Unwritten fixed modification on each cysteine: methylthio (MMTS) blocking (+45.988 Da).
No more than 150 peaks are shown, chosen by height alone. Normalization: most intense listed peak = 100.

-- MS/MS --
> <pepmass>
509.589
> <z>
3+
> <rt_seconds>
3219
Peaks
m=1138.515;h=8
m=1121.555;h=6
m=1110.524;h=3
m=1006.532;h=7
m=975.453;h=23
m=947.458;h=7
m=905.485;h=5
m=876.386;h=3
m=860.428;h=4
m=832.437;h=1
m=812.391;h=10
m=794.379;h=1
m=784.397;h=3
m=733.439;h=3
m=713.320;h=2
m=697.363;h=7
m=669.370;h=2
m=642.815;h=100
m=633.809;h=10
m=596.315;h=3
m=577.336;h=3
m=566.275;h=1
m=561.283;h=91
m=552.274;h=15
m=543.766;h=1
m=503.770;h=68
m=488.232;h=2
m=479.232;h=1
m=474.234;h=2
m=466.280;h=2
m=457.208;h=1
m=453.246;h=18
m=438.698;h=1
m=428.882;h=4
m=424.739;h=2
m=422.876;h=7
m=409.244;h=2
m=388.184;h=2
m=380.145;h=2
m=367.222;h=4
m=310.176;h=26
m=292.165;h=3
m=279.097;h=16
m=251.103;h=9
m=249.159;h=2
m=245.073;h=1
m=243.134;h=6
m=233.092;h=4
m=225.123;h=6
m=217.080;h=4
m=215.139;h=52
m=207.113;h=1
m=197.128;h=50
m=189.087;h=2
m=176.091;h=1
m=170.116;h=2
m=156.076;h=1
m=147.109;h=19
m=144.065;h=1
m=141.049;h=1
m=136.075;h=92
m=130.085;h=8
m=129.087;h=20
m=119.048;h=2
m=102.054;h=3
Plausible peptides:
* EIYDTGDRPAVYK (99%)
PTMs: none | Chemical formula: C68H103N17O23 | Explained intensity: 73% | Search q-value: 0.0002 | Measured neutral mass: 1525.745 Da | Order taken from the database: E1-I2, P9-A10, Y12-K13
Peak annotations:
y2+	310.176
y3+	409.244
y5+	577.336
y6+	733.439
y6++	367.222
y7++	424.739
y8+	905.485
y8++	453.246
y9+	1006.532
y9++	503.770
y10+	1121.555
y10++	561.283
y11++	642.815
y11+++	428.882
b2+	243.134
y1-NH3+	130.085
y2-H2O+	292.165
y10-H2O++	552.274
y11-H2O++	633.809
b2-H2O+	225.123
b3-H2O+	388.184
a1+	102.054
a2+	215.139
int YD-CO	251.103
int YD	279.097
int YDT	380.145
imm(Y)	136.075

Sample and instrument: The sample was obtained from Heligmosomoides polygyrus bakeri. Experimental condition: material: excretory-secretory products; time: L4 stage (6 days post infection). The protease used was trypsin. Instrument | LTQ Orbitrap Elite.